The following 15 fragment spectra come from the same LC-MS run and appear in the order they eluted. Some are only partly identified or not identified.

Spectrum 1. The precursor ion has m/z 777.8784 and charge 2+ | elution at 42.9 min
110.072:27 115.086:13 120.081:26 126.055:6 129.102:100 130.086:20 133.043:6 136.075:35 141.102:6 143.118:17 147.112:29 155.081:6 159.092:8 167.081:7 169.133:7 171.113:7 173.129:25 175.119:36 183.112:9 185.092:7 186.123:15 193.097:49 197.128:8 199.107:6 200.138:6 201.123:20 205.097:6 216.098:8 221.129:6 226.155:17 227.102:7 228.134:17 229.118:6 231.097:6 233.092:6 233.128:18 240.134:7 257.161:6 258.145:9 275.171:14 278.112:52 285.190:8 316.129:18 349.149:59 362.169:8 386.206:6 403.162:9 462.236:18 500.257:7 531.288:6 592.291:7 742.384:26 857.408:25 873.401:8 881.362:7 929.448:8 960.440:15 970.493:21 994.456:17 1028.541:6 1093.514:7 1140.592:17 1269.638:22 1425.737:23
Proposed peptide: (+57.02)-YGALVIC(+57.02)ETSEQK (more likely than not, 75%)
What each peak is: {"129.102": "y1-H2O", "130.086": "y1-NH3", "133.043": "imm C(cam)", "136.075": "imm Y", "147.112": "y1", "193.097": "a1", "257.161": "y2-H2O", "258.145": "y2-NH3", "275.171": "y2", "278.112": "b2", "349.149": "b3", "386.206": "y3-H2O", "403.162": "int. IC(+57.02)E", "462.236": "b4", "592.291": "y5", "881.362": "y7", "994.456": "y8", "1093.514": "y9"}

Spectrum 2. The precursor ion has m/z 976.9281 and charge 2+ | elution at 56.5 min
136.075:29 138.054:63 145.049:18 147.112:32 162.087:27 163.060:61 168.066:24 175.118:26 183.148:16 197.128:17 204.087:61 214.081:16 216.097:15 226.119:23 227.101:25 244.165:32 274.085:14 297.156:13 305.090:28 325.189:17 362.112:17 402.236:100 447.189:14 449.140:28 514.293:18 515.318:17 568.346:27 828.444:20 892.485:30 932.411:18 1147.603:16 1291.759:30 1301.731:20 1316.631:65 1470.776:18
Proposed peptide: (+57.02)-SC(+57.02)GSSTPDEFPTDIPGTK (about even, 40%)
What each peak is: {"147.112": "y1", "305.090": "b2", "362.112": "b3", "402.236": "y4", "449.140": "b4", "515.318": "y5", "828.444": "y8", "1316.631": "y12"}

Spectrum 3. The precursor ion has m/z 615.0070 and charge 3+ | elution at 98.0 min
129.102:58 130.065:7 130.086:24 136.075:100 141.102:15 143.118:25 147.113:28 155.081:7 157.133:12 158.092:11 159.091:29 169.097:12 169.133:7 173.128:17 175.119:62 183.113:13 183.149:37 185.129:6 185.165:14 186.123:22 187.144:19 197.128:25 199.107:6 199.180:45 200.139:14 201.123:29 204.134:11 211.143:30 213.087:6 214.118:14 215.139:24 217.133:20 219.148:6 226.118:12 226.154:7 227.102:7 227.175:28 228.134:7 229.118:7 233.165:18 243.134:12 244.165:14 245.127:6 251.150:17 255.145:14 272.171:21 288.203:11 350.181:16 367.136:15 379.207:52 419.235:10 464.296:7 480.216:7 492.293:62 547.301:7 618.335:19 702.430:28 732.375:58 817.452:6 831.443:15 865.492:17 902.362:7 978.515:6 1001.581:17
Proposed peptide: (+57.02)-IAHIPLYFVNAQFPR (about even, 50%); alternatively IAH(+57.02)IPLYFVNAQFPR (less likely, 25%)
Too few site-determining ions to place the modification firmly.
What each peak is for the first candidate: {"136.075": "imm Y", "143.118": "a1", "158.092": "y1-NH3", "175.119": "y1", "255.145": "y2-NH3", "272.171": "y2", "379.207": "b3", "419.235": "y3", "464.296": "a4", "492.293": "b4", "547.301": "y4", "618.335": "y5", "702.430": "b6", "732.375": "y6", "831.443": "y7", "865.492": "b7", "978.515": "y8"}

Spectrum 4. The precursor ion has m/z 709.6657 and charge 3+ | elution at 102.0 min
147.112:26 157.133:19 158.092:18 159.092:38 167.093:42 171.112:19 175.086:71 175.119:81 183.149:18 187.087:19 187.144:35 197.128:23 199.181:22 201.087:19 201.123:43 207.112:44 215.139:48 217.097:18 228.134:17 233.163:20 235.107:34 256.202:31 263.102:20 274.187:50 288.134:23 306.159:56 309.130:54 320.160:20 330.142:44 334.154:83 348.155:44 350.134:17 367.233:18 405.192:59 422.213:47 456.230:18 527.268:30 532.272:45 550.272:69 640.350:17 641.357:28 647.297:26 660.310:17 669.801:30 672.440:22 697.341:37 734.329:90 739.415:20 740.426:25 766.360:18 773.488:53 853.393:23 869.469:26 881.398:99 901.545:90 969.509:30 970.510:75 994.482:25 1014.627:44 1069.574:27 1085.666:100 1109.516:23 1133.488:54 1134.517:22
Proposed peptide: (+57.02)-HNIQFSSFDIFSDEEVR (more likely than not, 65%); alternatively H(+57.02)NIQFSSFDIFSDEEVR (less likely, 10%)
Too few site-determining ions to place the modification firmly.
What each peak is for the first candidate: {"158.092": "y1-NH3", "167.093": "a1", "175.119": "y1", "274.187": "y2", "309.130": "b2", "350.134": "int. SFD", "405.192": "b3-NH3", "422.213": "b3", "532.272": "y4", "550.272": "b4", "647.297": "y5", "697.341": "b5", "734.329": "y6", "766.360": "b6-H2O", "853.393": "y14 2+", "881.398": "y7", "994.482": "y8", "1109.516": "y9"}

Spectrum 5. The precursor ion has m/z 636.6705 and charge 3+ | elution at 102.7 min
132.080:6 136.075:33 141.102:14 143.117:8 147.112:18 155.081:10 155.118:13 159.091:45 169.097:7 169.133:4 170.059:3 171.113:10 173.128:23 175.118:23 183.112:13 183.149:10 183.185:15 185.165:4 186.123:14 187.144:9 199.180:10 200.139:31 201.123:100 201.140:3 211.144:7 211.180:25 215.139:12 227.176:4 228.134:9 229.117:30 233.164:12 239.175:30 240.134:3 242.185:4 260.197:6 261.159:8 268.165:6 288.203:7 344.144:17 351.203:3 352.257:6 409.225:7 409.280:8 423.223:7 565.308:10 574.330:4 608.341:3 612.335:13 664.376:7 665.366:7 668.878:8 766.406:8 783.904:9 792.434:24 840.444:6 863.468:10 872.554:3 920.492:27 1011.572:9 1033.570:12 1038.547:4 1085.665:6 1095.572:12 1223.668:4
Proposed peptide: DLLDDLKSELTGK(+57.02)FEK (highly likely, 90%)
Formula: C84H138N20O30 | Calculated mass: 1906.9888 Da | Bonds covered: 10 of 15 | Order not fixed by the main ion series: D1-L2, S8-L10, F14-E15
What each peak is: {"147.112": "y1", "201.123": "a2", "229.117": "b2", "344.144": "int. LDD", "423.223": "y3", "608.341": "y4", "612.335": "y10 2+", "665.366": "y5", "668.878": "y11 2+", "766.406": "y6", "783.904": "y13 2+", "840.444": "y14 2+", "1095.572": "y9", "1223.668": "y10"}

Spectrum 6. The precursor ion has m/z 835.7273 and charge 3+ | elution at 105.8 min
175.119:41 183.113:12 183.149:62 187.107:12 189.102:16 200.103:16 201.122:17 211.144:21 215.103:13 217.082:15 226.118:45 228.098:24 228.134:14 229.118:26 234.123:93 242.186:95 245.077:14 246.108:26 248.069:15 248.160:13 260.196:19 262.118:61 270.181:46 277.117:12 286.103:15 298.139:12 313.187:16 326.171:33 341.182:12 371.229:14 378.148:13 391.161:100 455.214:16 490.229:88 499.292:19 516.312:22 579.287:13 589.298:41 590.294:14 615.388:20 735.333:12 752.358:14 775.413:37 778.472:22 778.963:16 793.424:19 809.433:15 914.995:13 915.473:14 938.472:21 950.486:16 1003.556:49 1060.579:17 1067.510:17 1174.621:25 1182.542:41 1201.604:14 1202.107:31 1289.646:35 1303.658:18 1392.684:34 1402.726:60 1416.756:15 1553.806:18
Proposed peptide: (+57.02)-GFEVVYMTEPIDEYC(+57.02)VQQLK (more likely than not, 75%)
What each peak is: {"234.123": "a2", "242.186": "y2-H2O", "260.196": "y2", "262.118": "b2", "326.171": "int. PID", "371.229": "y3-NH3", "391.161": "b3", "455.214": "int. EPID", "490.229": "b4", "499.292": "y4-NH3", "516.312": "y4", "589.298": "b5", "752.358": "b6", "775.413": "y6", "938.472": "y7", "1067.510": "y8", "1182.542": "y9", "1392.684": "y11"}

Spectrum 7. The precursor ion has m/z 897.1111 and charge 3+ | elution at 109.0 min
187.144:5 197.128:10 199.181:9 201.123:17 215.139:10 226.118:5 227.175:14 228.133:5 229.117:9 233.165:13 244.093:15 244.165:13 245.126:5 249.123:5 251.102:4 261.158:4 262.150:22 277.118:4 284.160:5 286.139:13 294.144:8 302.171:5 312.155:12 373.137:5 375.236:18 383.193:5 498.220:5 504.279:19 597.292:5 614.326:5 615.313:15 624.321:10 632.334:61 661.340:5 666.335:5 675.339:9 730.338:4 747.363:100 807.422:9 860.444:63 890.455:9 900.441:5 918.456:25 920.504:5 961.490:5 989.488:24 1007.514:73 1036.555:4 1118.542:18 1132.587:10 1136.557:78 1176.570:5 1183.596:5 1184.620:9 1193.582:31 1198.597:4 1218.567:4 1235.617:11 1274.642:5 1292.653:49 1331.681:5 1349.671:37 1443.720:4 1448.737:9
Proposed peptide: SLTLGYM(+57.02)AEAFGVGVEFIDQELSR (about even, 50%); alternatively SLTLGYMAE(+57.02)AFGVGVEFIDQELSR (less likely, 20%)
Too few site-determining ions to place the modification firmly.
What each peak is for the first candidate: {"187.144": "int. LT-CO", "197.128": "int. LT-H2O", "201.123": "b2", "215.139": "int. LT", "229.117": "int. VE", "233.165": "int. FI-CO", "244.093": "int. DQ", "245.126": "y2-NH3", "249.123": "int. EF-CO", "261.158": "int. FI", "262.150": "y2", "277.118": "int. EF", "284.160": "b3-H2O", "286.139": "int. GVE", "302.171": "b3", "373.137": "int. DQE", "375.236": "y3", "504.279": "y4", "614.326": "y5-H2O", "615.313": "y5-NH3", "632.334": "y5", "730.338": "y6-NH3", "747.363": "y6", "860.444": "y7", "1007.514": "y8", "1118.542": "y9-H2O", "1136.557": "y9", "1235.617": "y10", "1274.642": "y11-H2O", "1292.653": "y11", "1448.737": "y13"}

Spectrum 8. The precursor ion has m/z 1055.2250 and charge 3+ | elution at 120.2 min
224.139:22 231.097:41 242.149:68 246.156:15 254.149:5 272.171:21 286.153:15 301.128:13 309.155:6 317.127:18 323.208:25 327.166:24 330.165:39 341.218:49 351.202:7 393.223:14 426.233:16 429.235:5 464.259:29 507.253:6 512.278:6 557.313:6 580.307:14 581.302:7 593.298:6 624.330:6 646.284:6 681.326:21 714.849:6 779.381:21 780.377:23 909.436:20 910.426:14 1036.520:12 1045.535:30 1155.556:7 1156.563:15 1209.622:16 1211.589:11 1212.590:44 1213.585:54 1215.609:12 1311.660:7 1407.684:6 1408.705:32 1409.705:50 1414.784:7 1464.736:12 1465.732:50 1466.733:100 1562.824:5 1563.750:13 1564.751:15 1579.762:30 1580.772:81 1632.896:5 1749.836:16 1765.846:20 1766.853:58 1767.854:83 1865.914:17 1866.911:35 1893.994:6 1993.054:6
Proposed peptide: TEVVC(+57.02)GVPTQVVC(+57.02)TAFSSHILVVVTQFGK selected as M+1 (highly likely, 90%)
Formula: C141H228N36O42S2 | Calculated mass: 3161.6253 Da | Bonds covered: 10 of 28 | Order not fixed by the main ion series: T1-E2, C5-G6, V7-V11, C13-T14, A15-F16, S17-V24, T25-Q26, F27-K29
What each peak is: {"231.097": "b2", "330.165": "b3", "351.202": "y3", "429.235": "b4", "580.307": "y5", "646.284": "b6", "1408.705": "y26-NH3 2+", "1414.784": "y13", "1632.896": "y15", "1893.994": "y17", "1993.054": "y18"}

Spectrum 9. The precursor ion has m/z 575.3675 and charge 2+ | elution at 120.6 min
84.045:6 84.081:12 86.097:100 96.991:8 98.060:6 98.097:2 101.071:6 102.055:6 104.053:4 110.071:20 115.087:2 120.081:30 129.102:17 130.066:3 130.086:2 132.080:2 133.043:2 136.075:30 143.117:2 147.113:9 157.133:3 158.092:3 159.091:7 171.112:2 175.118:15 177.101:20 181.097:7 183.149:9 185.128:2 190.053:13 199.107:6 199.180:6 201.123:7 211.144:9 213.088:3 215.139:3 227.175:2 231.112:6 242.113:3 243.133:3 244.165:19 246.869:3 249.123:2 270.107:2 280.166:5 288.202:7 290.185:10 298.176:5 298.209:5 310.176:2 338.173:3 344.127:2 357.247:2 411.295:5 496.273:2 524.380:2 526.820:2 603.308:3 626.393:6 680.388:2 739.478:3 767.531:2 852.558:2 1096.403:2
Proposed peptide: (+57.02)-DPLLLAIIPK (more likely than not, 70%)
What each peak is: {"84.081": "imm K-NH3", "86.097": "imm L/I", "129.102": "y1-H2O", "130.086": "y1-NH3", "147.113": "y1", "242.113": "a2", "244.165": "y2", "270.107": "b2", "298.209": "int. LLA", "357.247": "y3", "411.295": "int. LLLA", "496.273": "b4", "680.388": "b6", "767.531": "y7"}

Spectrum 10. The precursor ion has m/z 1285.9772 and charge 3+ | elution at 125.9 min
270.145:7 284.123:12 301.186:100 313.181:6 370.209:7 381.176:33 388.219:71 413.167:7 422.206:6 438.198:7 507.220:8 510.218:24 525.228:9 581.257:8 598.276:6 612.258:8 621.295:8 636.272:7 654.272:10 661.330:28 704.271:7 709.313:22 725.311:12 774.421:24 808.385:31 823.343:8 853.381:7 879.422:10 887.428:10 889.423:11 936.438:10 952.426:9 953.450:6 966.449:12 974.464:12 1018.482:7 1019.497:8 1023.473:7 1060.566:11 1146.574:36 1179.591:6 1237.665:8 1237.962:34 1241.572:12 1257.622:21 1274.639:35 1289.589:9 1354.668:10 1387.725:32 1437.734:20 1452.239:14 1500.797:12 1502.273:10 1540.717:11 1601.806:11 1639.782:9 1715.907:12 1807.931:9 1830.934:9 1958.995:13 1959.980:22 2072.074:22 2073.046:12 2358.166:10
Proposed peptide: SGPPGEEAQVASQFIADVIEN(+0.98)SQIIQKEDLC(+57.02)ISPGK (highly likely, 90%); alternatively SGPPGEEAQVASQFIADVIENSQIIQKEDLC(+57.02)ISPGK selected as M+1 (less likely, 5%)
Deamidation and a 13C precursor both add about 1 Da.
Formula: C166H267N43O60S | Calculated mass: 3854.8884 Da | Bonds covered: 21 of 35 | Order not fixed by the main ion series: S1-P3, P4-E6, S12-I15, A16-V18, S22-Q23, E28-D29, C31-I32, P34-K36
What each peak is for the first candidate: {"284.123": "int. PGE", "301.186": "y3", "370.209": "y4-H2O", "381.176": "int. PPGE", "388.219": "y4", "413.167": "int. PGEE", "507.220": "b6-H2O", "510.218": "int. PPGEE", "525.228": "b6", "581.257": "int. PPGEEA", "612.258": "int. PGEEAQ", "636.272": "b7-H2O", "654.272": "b7", "661.330": "y6", "725.311": "b8", "774.421": "y7", "853.381": "b9", "952.426": "b10", "1018.482": "y9", "1023.473": "b11", "1146.574": "y10", "1179.591": "y21 2+", "1257.622": "y11-NH3", "1274.639": "y11", "1387.725": "y12", "1500.797": "y13", "1502.273": "y27 2+", "1601.806": "y29 2+", "1715.907": "y15", "1807.931": "y33 2+", "1830.934": "y16", "1959.980": "y17", "2073.046": "y18", "2358.166": "y21"}

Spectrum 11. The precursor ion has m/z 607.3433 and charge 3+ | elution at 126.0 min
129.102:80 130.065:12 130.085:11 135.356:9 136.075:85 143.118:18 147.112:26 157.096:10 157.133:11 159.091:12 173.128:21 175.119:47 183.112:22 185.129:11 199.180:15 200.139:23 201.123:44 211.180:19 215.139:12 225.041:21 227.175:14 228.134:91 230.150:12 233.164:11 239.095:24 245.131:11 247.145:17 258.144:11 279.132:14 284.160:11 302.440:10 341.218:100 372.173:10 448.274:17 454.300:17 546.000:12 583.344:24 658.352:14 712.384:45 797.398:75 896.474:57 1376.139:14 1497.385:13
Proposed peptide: (+57.02)-VAIIEELVVGYETSLK (highly likely, 90%)
Formula: C83H138N18O27 | Calculated mass: 1818.9979 Da | Bonds covered: 10 of 15 | Order not fixed by the main ion series: L7-V8, G10-E12, T13-L15
What each peak is: {"129.102": "a1", "130.085": "y1-NH3", "136.075": "imm Y", "147.112": "y1", "157.096": "b1", "157.133": "int. AI-CO", "173.128": "int. SL-CO", "183.112": "int. SL-H2O", "185.129": "int. AI", "199.180": "int. II-CO", "200.139": "a2", "201.123": "int. SL", "227.175": "int. II", "228.134": "b2", "341.218": "b3", "372.173": "int. IEE", "448.274": "y4", "454.300": "b4", "583.344": "b5", "712.384": "b6", "797.398": "y7", "896.474": "y8"}

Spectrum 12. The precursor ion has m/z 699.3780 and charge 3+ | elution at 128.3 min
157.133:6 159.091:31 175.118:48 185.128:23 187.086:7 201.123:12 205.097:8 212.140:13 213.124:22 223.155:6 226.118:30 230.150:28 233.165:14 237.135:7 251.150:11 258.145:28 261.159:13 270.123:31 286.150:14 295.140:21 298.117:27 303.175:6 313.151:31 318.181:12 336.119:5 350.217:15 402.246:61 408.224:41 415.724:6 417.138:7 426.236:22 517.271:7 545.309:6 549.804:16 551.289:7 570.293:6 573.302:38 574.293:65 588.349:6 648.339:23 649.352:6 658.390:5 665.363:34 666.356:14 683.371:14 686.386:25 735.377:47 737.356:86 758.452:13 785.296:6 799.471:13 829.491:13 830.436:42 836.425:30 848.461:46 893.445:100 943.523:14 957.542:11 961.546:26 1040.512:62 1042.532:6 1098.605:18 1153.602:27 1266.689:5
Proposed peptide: (+57.02)-VTPQSLFILFGVYGDVQR (about even, 60%)
What each peak is: {"175.118": "y1", "201.123": "int. SL", "205.097": "int. FG", "226.118": "int. PQ", "230.150": "a2", "233.165": "int. LF-CO", "258.145": "b2", "261.159": "int. LF", "286.150": "y2-NH3", "295.140": "int. PQS-H2O", "303.175": "y2", "313.151": "int. PQS", "318.181": "int. LFG", "336.119": "int. YGD", "402.246": "y3", "426.236": "int. PQSL", "517.271": "y4", "570.293": "b5", "573.302": "int. PQSLF", "574.293": "y5", "665.363": "b6-H2O", "683.371": "b6", "686.386": "int. PQSLFI", "737.356": "y6", "830.436": "b7", "836.425": "y7", "893.445": "y8", "943.523": "b8", "1040.512": "y9", "1153.602": "y10", "1266.689": "y11"}

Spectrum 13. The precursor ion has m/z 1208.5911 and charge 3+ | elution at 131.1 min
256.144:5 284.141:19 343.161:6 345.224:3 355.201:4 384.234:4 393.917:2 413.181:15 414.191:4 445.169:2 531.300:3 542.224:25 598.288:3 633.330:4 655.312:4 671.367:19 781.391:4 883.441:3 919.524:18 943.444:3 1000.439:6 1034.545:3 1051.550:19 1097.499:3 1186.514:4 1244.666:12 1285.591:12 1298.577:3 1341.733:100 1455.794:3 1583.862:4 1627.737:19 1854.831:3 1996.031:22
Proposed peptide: NVEPEKNESWEWVPWEELPPLDQLFWGLR selected as M+1 (highly likely, 90%)
Formula: C171H240N40O48 | Calculated mass: 3621.7569 Da | Bonds covered: 9 of 28 | Order not fixed by the main ion series: N1-E3, P4-V13, P14-E16, E17-L18, P20-L21, Q23-F25, G27-R29
What each peak is: {"256.144": "int. PW-CO", "284.141": "int. PW", "343.161": "b3", "345.224": "y3", "413.181": "int. PWE", "445.169": "int. WEE", "531.300": "y4", "542.224": "int. PWEE", "655.312": "int. PWEEL", "671.367": "y11 2+", "919.524": "y7", "1034.545": "y8", "1244.666": "y10", "1341.733": "y11", "1583.862": "y13", "1627.737": "b13", "1996.031": "y16"}

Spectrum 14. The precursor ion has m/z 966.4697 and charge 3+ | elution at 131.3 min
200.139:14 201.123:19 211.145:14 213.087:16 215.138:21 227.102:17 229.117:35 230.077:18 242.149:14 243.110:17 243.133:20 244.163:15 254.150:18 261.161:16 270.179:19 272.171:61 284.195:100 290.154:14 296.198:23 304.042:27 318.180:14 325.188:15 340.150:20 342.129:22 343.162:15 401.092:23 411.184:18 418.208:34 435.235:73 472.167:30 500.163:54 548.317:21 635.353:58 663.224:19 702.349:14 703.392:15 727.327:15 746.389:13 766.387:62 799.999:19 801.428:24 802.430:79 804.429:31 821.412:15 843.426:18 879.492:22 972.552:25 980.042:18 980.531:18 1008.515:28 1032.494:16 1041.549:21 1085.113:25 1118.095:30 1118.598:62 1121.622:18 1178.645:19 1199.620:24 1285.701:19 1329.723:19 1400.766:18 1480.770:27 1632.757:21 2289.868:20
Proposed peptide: C(+39.99)C(+57.02)PVYFELRPVVETGVELMSLPYR (highly likely, 90%)
Calculated mass: 2896.3962 Da | Bonds covered: 11 of 23 | Order not fixed by the main ion series: C1-C2, F6-E7, L8-E13, T14-V16, E17-L18, P22-R24
What each peak is: {"296.198": "int. PVV", "304.042": "b2", "318.180": "y5 2+", "401.092": "b3", "418.208": "y3-NH3", "435.235": "y3", "472.167": "a4", "500.163": "b4", "548.317": "y4", "635.353": "y5", "663.224": "b5", "766.387": "y6", "980.042": "y17 2+", "1008.515": "y8", "1118.095": "y19 2+", "1118.598": "y19 2+ isotope", "1199.620": "y20 2+", "1632.757": "b13"}

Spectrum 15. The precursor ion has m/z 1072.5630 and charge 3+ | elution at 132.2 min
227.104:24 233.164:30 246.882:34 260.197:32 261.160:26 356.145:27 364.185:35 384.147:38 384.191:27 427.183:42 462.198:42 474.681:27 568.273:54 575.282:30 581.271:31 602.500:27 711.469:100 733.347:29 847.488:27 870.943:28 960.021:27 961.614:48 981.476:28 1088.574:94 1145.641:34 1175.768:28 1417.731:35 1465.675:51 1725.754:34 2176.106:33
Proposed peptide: SAAWSYIFLPEEAWC(+57.02)DLTIHLPAAVLLK selected as M+1 (about even, 60%)
What each peak is: {"260.197": "y2", "356.145": "int. PEE", "364.185": "int. SYI", "427.183": "int. PEEA", "711.469": "y7", "961.614": "y9", "1088.574": "y19 2+", "1175.768": "y11", "1465.675": "b13", "2176.106": "y19"}

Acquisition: Sample organism: Homo sapiens. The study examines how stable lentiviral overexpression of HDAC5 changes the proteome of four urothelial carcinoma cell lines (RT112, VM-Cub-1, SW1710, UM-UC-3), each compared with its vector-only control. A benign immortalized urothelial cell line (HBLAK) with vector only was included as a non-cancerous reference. Recorded for this sample: strain: UM-UC-3; material: cultured cells; genotype: HDAC5 overexpression (lentiviral); health: urothelial carcinoma; medium: DMEM GlutaMAX with 10% fetal calf serum. Digest: trypsin. Fragment spectra were generated by HCD and measured on Q Exactive.